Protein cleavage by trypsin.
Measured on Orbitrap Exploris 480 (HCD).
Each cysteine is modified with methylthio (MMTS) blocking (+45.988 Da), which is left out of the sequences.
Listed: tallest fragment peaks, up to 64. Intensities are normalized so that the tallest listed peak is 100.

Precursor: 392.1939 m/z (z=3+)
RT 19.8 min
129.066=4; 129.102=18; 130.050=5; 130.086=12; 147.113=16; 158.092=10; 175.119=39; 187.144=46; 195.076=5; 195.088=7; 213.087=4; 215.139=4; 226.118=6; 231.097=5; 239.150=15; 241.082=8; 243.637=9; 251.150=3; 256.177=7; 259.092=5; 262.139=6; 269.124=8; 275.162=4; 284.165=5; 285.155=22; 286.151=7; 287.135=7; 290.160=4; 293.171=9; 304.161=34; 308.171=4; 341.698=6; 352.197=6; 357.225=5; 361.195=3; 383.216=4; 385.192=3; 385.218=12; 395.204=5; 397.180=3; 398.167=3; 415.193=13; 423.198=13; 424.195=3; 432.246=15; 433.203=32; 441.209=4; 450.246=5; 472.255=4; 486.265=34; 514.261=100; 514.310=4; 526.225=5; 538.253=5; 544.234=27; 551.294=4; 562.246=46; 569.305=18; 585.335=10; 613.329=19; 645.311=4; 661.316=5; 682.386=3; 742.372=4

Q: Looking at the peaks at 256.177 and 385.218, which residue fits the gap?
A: The gap equals 129.041 and corresponds to glutamate (E), which has a residue mass of 129.043.

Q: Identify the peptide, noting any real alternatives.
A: VREEVEEER
Estimated confidence: 99%
Alternative assignments: none

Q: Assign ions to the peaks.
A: 158.092 is y1-17; 175.119 is y1; 231.097 is int(EE-28); 239.150 is b2-17; 241.082 is int(EE-18); 256.177 is b2; 259.092 is int(EE); 286.151 is y2-18; 287.135 is y2-17; 304.161 is y2; 357.225 is a3; 385.218 is b3; 415.193 is y3-18; 433.203 is y3; 486.265 is a4; 514.261 is b4; 538.253 is y8^2+; 544.234 is y4-18; 562.246 is y4; 585.335 is a5; 613.329 is b5; 661.316 is y5; 742.372 is b6